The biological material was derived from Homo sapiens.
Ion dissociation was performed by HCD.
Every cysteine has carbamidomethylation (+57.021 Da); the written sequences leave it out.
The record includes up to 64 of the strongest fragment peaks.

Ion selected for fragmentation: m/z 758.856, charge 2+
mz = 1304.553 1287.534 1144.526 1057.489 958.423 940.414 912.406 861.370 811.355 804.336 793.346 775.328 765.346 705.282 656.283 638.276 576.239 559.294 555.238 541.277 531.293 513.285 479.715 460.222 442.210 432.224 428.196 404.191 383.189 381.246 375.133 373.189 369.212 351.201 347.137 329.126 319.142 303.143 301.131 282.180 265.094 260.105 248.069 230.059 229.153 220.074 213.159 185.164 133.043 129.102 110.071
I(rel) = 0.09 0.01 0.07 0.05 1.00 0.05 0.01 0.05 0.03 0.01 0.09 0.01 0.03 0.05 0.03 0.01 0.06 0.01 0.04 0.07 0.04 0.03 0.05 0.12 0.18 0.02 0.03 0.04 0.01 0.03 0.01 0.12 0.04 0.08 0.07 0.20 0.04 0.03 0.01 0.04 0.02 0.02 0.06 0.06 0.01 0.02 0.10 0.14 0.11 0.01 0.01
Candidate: LVCSVPGVEGDTHF
Probability correct: 99%
Lower-ranked matches: n/a
Mods: only the fixed ones
Theoretical neutral mass: 1515.7028 Da
Explained intensity: 83%
Cleavages seen: 9 of 13
From protein: Semaphorin-3B (SEMA3B, Q13214)
Position in protein: 291-304
Taxon: Homo sapiens
Precursor neutral mass: 1515.697 Da
Order not fixed by the main ion series: L1-V2, G7-V8, G10-D11, H13-F14
Fragment annotation: 110.071 [imm H]; 133.043 [imm C(cam)]; 185.164 [a2]; 213.159 [b2]; 220.074 [int. CS-CO]; 230.059 [int. CS-H2O]; 248.069 [int. CS]; 260.105 [int. VC]; 303.143 [y2]; 329.126 [int. VCS-H2O]; 347.137 [int. VCS]; 373.189 [b3]; 383.189 [int. PGVE]; 404.191 [y3]; 432.224 [a4]; 442.210 [b4-H2O]; 460.222 [b4]; 479.715 [y9^2]; 531.293 [a5]; 541.277 [b5-H2O]; 555.238 [int. PGVEGD]; 559.294 [b5]; 576.239 [y5]; 705.282 [y6]; 861.370 [y8]; 940.414 [y9-H2O]; 958.423 [y9]; 1057.489 [y10]; 1144.526 [y11]; 1304.553 [y12]